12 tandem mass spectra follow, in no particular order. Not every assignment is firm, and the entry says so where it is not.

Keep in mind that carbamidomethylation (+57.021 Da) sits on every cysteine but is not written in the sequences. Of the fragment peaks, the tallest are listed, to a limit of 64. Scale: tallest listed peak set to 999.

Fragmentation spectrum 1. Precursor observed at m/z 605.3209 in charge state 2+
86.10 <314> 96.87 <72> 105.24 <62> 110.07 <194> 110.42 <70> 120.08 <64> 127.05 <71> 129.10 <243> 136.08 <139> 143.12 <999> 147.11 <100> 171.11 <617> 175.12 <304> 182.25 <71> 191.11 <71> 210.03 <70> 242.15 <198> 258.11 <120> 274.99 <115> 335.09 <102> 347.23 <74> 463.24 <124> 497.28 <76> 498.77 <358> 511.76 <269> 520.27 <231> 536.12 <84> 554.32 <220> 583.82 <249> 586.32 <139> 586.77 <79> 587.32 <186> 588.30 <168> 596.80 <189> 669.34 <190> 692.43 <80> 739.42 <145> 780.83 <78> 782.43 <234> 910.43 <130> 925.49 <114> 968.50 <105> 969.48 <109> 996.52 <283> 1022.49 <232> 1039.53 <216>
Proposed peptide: AVAGELDHK[Carbamyl]AR
Confidence: highly likely, 90%
Explained intensity: 50%
Taxon: Pseudomonas aeruginosa
Fragment assignments: 86.10 Imm-L/I, 110.07 Imm-H, 143.12 a2, 171.11 b2, 175.12 y1, 242.15 b3, 258.11 internal AGE, 511.76 y9-NH3++, 520.27 y9++, 554.32 y4, 669.34 y5, 782.43 y6, 968.50 y8, 1039.53 y9

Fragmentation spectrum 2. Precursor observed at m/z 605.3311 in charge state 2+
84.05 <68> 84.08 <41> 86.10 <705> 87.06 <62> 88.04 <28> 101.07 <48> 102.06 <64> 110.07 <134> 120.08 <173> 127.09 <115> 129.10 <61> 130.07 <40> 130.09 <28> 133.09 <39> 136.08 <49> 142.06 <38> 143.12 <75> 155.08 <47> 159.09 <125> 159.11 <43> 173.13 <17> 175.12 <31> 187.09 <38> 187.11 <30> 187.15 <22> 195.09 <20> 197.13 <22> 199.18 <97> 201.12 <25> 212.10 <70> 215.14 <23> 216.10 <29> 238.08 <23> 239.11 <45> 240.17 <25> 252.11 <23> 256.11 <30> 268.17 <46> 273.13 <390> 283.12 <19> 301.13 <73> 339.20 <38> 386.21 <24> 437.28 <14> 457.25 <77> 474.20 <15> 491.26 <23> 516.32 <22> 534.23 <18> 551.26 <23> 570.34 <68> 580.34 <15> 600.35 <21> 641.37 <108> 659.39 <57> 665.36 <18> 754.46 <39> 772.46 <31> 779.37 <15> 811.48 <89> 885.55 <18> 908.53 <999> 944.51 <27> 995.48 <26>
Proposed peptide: NWPGLALGAGPR via the M+1 peak
Confidence: almost certain, 99%
Explained intensity: 63%
Fragment assignments: 86.10 Imm-L/I, 87.06 a1, 127.09 internal PG-CO, 155.08 internal PG, 159.09 Imm-W, 175.12 y1, 268.17 internal PGL, 273.13 a2, 283.12 b2-H2O, 301.13 b2, 339.20 internal PGLA, 457.25 y5, 551.26 b5-NH3, 570.34 y6, 641.37 y7, 754.46 y8, 811.48 y9, 908.53 y10

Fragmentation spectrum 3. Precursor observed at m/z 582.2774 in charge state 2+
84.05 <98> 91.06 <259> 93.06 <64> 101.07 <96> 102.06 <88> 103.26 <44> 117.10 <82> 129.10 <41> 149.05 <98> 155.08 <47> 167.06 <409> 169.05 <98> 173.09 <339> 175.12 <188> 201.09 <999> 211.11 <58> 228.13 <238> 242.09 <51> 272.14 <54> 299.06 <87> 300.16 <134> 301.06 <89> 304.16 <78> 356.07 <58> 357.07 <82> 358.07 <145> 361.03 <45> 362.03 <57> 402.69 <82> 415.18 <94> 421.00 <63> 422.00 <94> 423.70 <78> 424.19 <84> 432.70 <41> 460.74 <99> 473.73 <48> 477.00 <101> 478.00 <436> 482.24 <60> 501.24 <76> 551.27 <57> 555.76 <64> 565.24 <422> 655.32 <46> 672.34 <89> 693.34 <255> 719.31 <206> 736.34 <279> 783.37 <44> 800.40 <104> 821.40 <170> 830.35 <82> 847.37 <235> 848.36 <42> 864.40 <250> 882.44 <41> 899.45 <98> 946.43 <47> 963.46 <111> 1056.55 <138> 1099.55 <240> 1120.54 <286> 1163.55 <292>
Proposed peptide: AEVQK[Carbamyl]NM[Oxidation]ER
Confidence: highly likely, 90%
Explained intensity: 49%
Taxon: Pseudomonas aeruginosa
Fragment assignments: 84.05 Imm-E-H2O, 101.07 Imm-Q, 102.06 Imm-E, 173.09 a2, 175.12 y1, 201.09 b2, 300.16 b3, 304.16 y2, 423.70 y6-H2O++, 424.19 y6-NH3++, 432.70 y6++, 473.73 y7-NH3++, 482.24 y7++, 501.24 y4-CH4SO, 565.24 y4, 672.34 y5-CH4SO, 719.31 y5-NH3, 736.34 y5, 800.40 y6-CH4SO, 847.37 y6-NH3, 864.40 y6, 946.43 y7-NH3, 963.46 y7, 1163.55 parent

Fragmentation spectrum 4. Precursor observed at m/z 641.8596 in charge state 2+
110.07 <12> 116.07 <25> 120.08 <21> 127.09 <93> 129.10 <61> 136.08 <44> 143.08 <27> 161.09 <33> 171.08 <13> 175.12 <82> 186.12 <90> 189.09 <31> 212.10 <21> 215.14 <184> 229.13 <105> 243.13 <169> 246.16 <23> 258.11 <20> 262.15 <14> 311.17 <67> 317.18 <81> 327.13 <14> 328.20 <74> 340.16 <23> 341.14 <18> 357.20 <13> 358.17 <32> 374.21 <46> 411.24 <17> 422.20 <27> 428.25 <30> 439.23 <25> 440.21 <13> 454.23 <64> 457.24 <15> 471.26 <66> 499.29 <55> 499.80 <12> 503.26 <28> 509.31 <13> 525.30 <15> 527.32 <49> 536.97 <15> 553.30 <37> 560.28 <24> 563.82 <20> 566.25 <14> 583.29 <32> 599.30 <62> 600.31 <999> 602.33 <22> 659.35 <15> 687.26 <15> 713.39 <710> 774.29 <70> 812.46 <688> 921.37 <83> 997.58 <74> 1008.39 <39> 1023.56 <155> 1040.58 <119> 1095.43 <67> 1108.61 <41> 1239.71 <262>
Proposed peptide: LEGK[Carbamyl]VLPEQAR
Confidence: highly likely, 85%
Explained intensity: 68%
Fragment assignments: 175.12 y1, 215.14 a2, 229.13 y2-NH3, 243.13 b2, 246.16 y2, 258.11 internal EQ, 328.20 internal GK[Carbamyl]V, 340.16 internal EGK[Carbamyl]-H2O, 357.20 y6++, 358.17 internal EGK[Carbamyl], 374.21 y3, 454.23 b4-NH3, 457.24 internal EGK[Carbamyl]V, 471.26 b4, 503.26 y4, 553.30 b5-NH3, 583.29 y5-NH3, 600.31 y5, 713.39 y6, 812.46 y7, 1023.56 y9-NH3, 1040.58 y9

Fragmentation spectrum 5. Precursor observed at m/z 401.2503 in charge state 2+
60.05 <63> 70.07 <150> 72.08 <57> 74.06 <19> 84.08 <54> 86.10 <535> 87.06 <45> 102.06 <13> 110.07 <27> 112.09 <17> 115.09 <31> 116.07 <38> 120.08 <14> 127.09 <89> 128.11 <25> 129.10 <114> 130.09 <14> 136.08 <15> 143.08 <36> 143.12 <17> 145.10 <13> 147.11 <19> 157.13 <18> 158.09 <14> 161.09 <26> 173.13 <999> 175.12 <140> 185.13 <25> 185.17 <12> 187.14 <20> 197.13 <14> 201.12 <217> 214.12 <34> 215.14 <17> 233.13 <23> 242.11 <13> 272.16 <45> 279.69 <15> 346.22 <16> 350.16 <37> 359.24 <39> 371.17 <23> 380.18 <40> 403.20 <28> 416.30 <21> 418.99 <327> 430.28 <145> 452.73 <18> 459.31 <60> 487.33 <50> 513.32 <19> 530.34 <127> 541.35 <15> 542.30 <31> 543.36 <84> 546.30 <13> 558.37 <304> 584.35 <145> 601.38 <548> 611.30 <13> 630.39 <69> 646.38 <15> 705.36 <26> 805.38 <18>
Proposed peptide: SIAALK[Carbamyl]R
Confidence: highly likely, 90%
Explained intensity: 58%
Fragment assignments: 60.05 a1, 86.10 Imm-L/I, 112.09 Imm-R-NH3, 115.09 internal AA-CO, 143.08 internal AA, 157.13 internal IA-CO, 158.09 y1-NH3, 173.13 a2, 175.12 y1, 185.13 internal IA, 201.12 b2, 272.16 b3, 346.22 y2, 459.31 y3, 513.32 y4-NH3, 530.34 y4, 584.35 y5-NH3, 601.38 y5

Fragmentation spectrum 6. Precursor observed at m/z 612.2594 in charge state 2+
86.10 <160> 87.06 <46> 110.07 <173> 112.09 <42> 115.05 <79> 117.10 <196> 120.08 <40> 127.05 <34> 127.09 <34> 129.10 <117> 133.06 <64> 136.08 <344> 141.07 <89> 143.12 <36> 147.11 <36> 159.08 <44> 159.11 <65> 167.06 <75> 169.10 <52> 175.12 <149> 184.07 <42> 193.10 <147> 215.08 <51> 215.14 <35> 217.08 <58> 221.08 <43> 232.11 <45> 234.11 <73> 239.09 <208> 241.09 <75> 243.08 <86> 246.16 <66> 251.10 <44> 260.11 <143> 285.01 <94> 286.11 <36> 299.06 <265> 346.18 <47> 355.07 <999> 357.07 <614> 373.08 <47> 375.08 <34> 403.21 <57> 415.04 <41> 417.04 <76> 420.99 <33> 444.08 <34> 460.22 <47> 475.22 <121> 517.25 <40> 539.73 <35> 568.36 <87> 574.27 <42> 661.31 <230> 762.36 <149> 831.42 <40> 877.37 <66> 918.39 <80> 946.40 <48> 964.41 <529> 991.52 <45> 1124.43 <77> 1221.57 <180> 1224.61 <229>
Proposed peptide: VCSDTWGGS[Formyl]AR
Confidence: highly likely, 85%
Explained intensity: 22%
Taxon: Pseudomonas aeruginosa
Fragment assignments: 112.09 Imm-R-NH3, 175.12 y1, 232.11 a2, 246.16 y2, 260.11 b2, 475.22 y5, 661.31 y6, 762.36 y7, 877.37 y8, 946.40 y9-H2O, 964.41 y9, 1124.43 y10

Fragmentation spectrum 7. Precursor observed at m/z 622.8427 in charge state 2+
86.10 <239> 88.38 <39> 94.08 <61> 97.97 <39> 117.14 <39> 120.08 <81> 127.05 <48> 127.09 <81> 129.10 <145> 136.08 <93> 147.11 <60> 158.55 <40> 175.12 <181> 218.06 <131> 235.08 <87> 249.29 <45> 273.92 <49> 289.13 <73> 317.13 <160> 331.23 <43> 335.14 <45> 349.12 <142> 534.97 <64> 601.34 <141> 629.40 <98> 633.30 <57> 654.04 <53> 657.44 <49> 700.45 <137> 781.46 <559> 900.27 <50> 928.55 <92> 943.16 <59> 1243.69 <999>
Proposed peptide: CGVEVALAK[Carbamyl]VR
Confidence: more likely than not, 80%
Fragment assignments: 86.10 Imm-L/I, 175.12 y1, 218.06 b2, 289.13 a3, 317.13 b3, 629.40 y5, 700.45 y6, 928.55 y8

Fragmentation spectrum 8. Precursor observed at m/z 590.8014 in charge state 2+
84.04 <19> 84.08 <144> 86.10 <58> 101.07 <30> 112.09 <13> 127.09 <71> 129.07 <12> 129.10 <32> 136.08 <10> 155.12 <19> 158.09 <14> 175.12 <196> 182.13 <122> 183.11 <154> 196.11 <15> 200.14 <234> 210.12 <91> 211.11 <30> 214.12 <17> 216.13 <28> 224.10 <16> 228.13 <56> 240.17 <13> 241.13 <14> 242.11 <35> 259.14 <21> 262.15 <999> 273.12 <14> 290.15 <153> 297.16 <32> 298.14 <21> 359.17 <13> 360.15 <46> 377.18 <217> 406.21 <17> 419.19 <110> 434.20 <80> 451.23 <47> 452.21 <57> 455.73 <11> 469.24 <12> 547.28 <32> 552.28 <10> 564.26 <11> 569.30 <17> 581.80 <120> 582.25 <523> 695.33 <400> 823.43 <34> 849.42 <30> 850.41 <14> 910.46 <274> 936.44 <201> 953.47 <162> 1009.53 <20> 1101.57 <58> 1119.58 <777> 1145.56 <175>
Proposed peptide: unassigned

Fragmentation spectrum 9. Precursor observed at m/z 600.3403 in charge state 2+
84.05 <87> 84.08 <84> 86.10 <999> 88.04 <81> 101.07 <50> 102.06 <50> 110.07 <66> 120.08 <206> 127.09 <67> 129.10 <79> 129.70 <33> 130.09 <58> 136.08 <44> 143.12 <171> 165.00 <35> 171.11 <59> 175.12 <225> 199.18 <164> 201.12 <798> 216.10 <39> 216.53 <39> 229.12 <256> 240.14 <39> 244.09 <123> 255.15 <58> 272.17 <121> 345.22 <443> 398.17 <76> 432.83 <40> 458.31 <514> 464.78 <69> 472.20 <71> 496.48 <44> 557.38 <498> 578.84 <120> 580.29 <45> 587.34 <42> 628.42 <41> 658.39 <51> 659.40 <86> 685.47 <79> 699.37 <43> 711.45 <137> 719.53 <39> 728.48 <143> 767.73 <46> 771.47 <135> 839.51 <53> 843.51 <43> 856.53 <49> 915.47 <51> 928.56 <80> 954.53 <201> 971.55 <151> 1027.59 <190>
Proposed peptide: DLDQK[Carbamyl]VLGIR
Confidence: highly likely, 90%
Explained intensity: 67%
Taxon: Pseudomonas aeruginosa
Fragment assignments: 84.05 Imm-Q-NH3, 86.10 Imm-L/I, 88.04 a1, 101.07 Imm-Q, 143.12 internal LG-CO, 171.11 internal LG, 175.12 y1, 201.12 a2, 229.12 b2, 244.09 internal DQ, 345.22 y3, 458.31 y4, 472.20 b4, 557.38 y5, 711.45 y6-NH3, 728.48 y6, 839.51 y7-NH3, 856.53 y7, 954.53 y8-NH3, 971.55 y8

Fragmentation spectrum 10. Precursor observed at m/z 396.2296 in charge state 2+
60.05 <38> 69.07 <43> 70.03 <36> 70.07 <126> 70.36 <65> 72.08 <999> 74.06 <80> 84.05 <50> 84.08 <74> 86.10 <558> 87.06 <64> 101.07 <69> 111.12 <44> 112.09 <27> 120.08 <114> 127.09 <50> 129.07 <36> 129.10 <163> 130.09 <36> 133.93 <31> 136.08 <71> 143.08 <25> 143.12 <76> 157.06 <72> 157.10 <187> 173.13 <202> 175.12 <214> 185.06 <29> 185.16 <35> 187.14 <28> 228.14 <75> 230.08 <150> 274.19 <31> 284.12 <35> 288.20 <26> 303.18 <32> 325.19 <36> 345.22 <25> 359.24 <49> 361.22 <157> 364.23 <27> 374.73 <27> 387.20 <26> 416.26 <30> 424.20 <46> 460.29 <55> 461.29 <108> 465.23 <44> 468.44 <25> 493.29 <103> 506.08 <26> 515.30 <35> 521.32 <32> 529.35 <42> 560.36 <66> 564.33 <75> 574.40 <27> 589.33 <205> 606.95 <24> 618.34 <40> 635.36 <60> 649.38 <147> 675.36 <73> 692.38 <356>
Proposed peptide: VGAAFK[Carbamyl]R
Confidence: highly likely, 90%
Explained intensity: 44%
Taxon: Pseudomonas aeruginosa
Fragment assignments: 72.08 Imm-V, 101.07 internal GA-CO, 112.09 Imm-R-NH3, 120.08 Imm-F, 129.07 internal GA, 129.10 a2, 143.08 internal AA, 157.10 b2, 175.12 y1, 228.14 b3, 493.29 y3, 564.33 y4, 618.34 y5-NH3, 635.36 y5, 675.36 y6-NH3, 692.38 y6

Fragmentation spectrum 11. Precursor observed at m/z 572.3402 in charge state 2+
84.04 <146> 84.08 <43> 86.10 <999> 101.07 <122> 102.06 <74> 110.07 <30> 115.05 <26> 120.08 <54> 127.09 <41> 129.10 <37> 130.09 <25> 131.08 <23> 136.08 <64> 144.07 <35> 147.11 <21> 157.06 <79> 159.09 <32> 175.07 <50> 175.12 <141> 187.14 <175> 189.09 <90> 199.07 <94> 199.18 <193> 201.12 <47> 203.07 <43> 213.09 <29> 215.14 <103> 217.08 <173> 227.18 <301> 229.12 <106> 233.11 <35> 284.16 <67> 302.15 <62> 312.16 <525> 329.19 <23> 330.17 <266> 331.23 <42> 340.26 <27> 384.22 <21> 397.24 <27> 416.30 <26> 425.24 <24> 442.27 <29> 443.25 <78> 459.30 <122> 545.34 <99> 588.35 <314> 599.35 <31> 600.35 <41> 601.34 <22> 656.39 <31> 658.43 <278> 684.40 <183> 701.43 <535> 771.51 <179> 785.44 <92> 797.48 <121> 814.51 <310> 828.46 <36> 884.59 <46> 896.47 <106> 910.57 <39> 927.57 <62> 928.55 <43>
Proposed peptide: DTLLLELK[Carbamyl]R
Confidence: highly likely, 90%
Explained intensity: 69%
Taxon: Pseudomonas aeruginosa
Fragment assignments: 84.04 Imm-E-H2O, 86.10 Imm-L/I, 102.06 Imm-E, 175.12 y1, 187.14 internal TL-CO, 189.09 a2, 199.07 b2-H2O, 199.18 internal LL-CO, 215.14 internal TL, 217.08 b2, 227.18 internal LL, 312.16 b3-H2O, 329.19 y2-NH3, 330.17 b3, 340.26 internal LLL, 425.24 b4-H2O, 442.27 y3-NH3, 443.25 b4, 459.30 y3, 588.35 y4, 684.40 y5-NH3, 701.43 y5, 797.48 y6-NH3, 814.51 y6, 910.57 y7-NH3

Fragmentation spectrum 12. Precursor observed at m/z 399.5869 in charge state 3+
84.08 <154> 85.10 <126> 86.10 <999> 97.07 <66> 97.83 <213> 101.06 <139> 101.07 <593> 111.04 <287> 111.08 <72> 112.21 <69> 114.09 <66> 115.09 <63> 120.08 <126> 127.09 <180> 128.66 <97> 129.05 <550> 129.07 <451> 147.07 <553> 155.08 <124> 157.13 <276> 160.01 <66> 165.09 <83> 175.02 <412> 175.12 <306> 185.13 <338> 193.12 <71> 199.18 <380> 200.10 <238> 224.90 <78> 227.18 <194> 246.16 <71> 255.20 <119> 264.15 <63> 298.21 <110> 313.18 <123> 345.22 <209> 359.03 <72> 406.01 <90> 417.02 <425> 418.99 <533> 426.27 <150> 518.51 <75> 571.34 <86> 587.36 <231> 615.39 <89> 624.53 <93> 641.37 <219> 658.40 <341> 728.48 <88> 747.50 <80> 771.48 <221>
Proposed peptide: GAALLLAAK[Carbamyl]VAR
Confidence: highly likely, 90%
Explained intensity: 39%
Fragment assignments: 86.10 Imm-L/I, 101.07 a2, 129.07 b2, 175.12 y1, 200.10 b3, 246.16 y2, 298.21 internal ALL, 313.18 b4, 345.22 y3, 426.27 b5, 587.36 y5, 641.37 y6-NH3, 658.40 y6, 771.48 y7

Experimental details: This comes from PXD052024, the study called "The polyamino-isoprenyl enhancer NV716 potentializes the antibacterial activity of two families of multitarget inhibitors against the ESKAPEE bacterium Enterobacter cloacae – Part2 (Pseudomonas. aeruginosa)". The sample was obtained from Pseudomonas aeruginosa BWHPSA046. Protein cleavage by trypsin. The instrument was Q Exactive Plus. Note that fragments of known charge are reported as if singly charged.